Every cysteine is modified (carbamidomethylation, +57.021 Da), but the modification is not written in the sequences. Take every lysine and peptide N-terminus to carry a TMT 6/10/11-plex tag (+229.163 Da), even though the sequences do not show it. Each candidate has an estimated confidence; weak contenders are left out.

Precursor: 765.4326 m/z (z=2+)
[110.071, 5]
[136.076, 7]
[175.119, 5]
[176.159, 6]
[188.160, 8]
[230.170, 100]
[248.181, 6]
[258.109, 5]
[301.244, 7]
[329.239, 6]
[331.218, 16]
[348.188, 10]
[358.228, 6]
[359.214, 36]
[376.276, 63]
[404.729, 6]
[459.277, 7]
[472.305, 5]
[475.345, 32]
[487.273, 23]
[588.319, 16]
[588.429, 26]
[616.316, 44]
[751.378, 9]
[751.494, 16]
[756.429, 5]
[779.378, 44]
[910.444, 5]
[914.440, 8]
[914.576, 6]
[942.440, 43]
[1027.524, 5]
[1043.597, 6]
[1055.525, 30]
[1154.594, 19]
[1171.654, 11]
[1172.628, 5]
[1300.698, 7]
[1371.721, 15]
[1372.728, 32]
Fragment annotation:
376.276 y1+
475.345 y2+
588.429 y3+
751.494 y4+
1043.597 y6+
1171.654 y7+
359.214 b1+
487.273 b2+
616.316 b3+
779.378 b4+
942.440 b5+
1055.525 b6+
1154.594 b7+
331.218 a1+
459.277 a2+
588.319 a3+
756.429 parent-H2O++
258.109 internal-QE
136.076 immonium Y
230.170 intact tag
Proposed peptide: EQEYYLVK [99%]
Elemental formula: C66[13C]8H114N12[15N]2O20 | Precursor error: -2.4 ppm | Intensity explained: 77% | Bond coverage: 7 of 7 | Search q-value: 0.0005 | Neutral mass: 1528.851 Da | Residues the ladder does not order: none

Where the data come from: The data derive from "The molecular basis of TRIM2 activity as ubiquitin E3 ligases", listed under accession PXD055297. Species listed for the study: Homo sapiens and Mus musculus. Cleaved with trypsin. Tandem mass spectra were obtained by HCD.